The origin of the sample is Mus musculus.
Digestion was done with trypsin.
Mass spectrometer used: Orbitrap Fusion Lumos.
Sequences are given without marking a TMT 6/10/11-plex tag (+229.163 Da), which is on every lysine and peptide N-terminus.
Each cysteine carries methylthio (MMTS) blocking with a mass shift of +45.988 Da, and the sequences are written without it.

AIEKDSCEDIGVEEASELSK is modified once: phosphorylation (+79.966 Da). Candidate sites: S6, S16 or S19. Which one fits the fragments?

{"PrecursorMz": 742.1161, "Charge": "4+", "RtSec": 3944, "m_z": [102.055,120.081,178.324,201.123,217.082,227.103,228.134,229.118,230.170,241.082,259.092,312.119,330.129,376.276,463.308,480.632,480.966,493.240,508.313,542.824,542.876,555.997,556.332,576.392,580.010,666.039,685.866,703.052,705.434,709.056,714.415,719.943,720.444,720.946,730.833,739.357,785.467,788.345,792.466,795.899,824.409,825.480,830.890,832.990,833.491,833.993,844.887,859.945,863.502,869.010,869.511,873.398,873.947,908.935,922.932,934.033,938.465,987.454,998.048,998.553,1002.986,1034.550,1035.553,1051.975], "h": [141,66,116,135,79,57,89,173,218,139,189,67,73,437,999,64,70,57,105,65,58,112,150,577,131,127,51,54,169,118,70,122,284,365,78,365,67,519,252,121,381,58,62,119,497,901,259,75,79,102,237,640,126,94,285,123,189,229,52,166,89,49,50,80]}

It is S6, and not S16, that fits b9^2 at 788.345, b11^2 at 873.398 and b12^2 at 922.932. Supporting ion data: y2 at 463.308, y3 at 576.392 and b11^2 at 873.398. Fit: S6, not S19. The modification resides on S6; written in full, AIEKDS[+79.9663]CEDIGVEEASELSK.

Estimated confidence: 0.99
Fragment matches:
463.308 → y2
873.398 → b11^2
576.392 → y3
788.345 → b9^2
376.276 → y1
824.409 → b11-H3PO4^2
739.357 → b9-H3PO4^2
922.932 → b12^2
844.887 → b10^2
792.466 → y5
987.454 → b13^2
230.170 → cleaved tag
259.092 → int. EE
938.465 → b13-H3PO4^2
229.118 → int. DI
705.434 → y4
102.055 → immonium E
241.082 → int. EE-H2O
201.123 → int. LS
873.947 → b12-H3PO4^2
795.899 → b10-H3PO4^2
508.313 → b5^2
1002.986 → b14-H3PO4^2
1051.975 → b14^2
217.082 → int. SE
863.502 → y6
730.833 → b8^2
330.129 → int. EEA
312.119 → int. EEA-H2O
542.824 → b6-H3PO4^2